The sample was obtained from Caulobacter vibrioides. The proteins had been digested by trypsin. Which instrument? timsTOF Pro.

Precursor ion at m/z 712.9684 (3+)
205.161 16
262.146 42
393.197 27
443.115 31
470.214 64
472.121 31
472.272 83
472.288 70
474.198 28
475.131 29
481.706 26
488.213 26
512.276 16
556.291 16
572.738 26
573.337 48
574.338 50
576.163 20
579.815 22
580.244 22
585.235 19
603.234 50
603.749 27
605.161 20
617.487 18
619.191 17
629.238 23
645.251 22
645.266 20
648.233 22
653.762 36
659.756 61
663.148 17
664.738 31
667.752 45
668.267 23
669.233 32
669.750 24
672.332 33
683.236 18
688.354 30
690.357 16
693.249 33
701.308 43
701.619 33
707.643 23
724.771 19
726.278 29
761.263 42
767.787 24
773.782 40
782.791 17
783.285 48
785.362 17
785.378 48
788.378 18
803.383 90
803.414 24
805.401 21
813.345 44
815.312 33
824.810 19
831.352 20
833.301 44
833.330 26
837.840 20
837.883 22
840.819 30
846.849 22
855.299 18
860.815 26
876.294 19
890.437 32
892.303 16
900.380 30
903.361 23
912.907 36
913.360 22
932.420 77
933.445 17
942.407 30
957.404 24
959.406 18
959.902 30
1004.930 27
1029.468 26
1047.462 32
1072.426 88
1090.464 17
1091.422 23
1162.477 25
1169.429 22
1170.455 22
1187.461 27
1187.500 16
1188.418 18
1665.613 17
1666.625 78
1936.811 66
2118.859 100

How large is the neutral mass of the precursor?
In daltons, 2135.883, from (m/z − 1.00728) × 3.

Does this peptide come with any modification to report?
No, none to report.

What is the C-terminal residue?
Arginine (R).

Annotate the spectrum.
262.15: y2 +SR
472.29: y4 +PI
573.34: y5 +T
688.35: y6 +D
803.38: y7 +D
932.42: y8 +E
1047.46: y9 +D
1162.48: y10 +D
653.76: y12^2 +SG
846.85: y15^2 +RDD
1936.81: y17 +LM
831.35: b7
488.21: b9^2 +SG
1090.46: b10 +D
603.23: b11^2 +D
667.75: b12^2 +E
782.79: b14^2 +DD
1665.61: b15 +T
833.30: b15^2
785.38: y7-18
393.20: y7-18^2
1029.47: y9-18
572.74: y10-18^2
645.27: y12-17^2
837.84: y15-18^2
903.36: y16-18^2
959.90: y17-18^2
813.35: b7-18
900.38: b8-18
957.40: b9-18
1072.43: b10-18
1187.46: b11-18
1188.42: b11-17
773.78: b14-18^2
824.81: b15-17^2

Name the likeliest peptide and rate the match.
  EALMRDDSGDDEDDTPISR, very strong, 99%

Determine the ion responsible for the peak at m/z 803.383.
The peak at m/z 803.383 belongs to y7, i.e. the last 7 residues (DDTPISR), charge 1+.

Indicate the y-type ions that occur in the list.
y2, y4, y5, y6, y7, y8, y9, y10, y12, y15 and y17.

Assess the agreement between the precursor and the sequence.
Compared with the calculated m/z (712.9710), the error amounts to -3.7 ppm.

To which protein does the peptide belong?
Ribonuclease E (rne, A0A290MSE1), residues 87 to 105.